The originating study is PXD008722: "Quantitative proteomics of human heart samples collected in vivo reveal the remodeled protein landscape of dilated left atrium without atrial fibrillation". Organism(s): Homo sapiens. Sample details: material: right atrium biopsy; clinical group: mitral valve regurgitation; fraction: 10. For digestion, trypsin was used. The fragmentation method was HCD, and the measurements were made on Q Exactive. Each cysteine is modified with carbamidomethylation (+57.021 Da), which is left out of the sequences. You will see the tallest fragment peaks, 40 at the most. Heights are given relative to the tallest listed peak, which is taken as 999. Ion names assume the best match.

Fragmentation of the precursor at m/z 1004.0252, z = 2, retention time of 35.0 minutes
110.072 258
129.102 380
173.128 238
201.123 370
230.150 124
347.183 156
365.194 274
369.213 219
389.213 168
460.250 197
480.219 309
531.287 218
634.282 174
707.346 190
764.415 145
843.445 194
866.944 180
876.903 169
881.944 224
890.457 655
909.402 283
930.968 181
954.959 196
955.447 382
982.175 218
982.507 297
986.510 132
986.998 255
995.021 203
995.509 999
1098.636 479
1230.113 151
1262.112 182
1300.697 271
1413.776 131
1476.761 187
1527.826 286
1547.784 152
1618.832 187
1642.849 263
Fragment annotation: 110.07: immonium H, 129.10: y(1)-H2O, 173.13: internal LS-CO, 201.12: internal LS, 347.18: b(3)-H2O, 365.19: b(3), 389.21: y(3), 460.25: y(4), 480.22: b(4), 531.29: y(5), 707.35: b(6), 764.42: y(14)++, 866.94: b(16)++, 881.94: y(16)-NH3++, 890.46: y(16)++, 909.40: b(8), 930.97: b(17)++, 995.02: p-H2O++, 995.51: p-NH3++, 1098.64: y(10), 1300.70: y(12), 1413.78: y(13), 1476.76: b(13), 1527.83: y(14), 1547.78: b(14), 1618.83: b(15), 1642.85: y(15)
Putative IDs:
- NLHDNLSDLRAQVAANQK [high]
Modifications: none
Molecular formula: C83H139N29O29
Theoretical neutral mass: 2006.0293 Da
Share of listed intensity explained: 74%
Backbone bonds with an ion: 11 of 17
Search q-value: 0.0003
Order taken from the database: N1-L2, S7-D8, L9-V13